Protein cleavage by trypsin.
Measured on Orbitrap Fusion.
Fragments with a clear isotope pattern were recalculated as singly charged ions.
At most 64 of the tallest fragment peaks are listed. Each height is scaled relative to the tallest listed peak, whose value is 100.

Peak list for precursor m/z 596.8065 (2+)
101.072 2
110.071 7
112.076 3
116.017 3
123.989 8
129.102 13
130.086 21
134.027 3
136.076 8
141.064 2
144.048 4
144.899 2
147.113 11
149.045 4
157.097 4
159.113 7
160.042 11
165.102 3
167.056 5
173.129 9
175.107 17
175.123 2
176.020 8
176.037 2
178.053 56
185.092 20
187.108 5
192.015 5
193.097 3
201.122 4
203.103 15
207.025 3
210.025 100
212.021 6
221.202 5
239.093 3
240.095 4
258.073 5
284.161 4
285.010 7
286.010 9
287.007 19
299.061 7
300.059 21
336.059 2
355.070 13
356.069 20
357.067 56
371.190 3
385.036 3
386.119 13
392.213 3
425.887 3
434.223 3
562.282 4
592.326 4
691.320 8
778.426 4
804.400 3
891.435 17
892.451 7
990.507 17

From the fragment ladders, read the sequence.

A precursor at m/z 596.8065 with charge 2+ means a neutral mass of 1191.598 Da.

y series from the C-terminal end, starting value H2O + H+ (19.018):
y1 147.113: +128.095 = K
y? 434.223: +287.110 = perhaps T + W (order unknown)
y? 562.282: +128.059 = Q
y? 691.320: +129.038 = E
y? 804.400: +113.080 = L/I
y? 891.435: +87.035 = S
y? 990.507: +99.072 = V
Between the last y ion and the whole peptide (MH+): 202.10 = possibly T + T

That gives [202.10]VSLEQ[287.110]K; these steps do not settle the rest. Any L could be I.

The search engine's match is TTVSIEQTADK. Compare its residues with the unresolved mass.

The gap of 202.10 is TT, calculated 202.095.
The gap of 287.110 is TAD, calculated 287.112.
The peptide's calculated mass is 1191.598 Da.

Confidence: firm
Peak assignments: 130.086 y1-NH3; 185.092 b2-H2O; 175.107 a2; 891.435 y8; 990.507 y9; 203.103 b2; 129.102 y1-H2O; 147.113 y1; 691.320 y6; 562.282 y5; 284.161 b3-H2O; 804.400 y7; 434.223 y4; 371.190 b4-H2O; 101.072 Imm-Q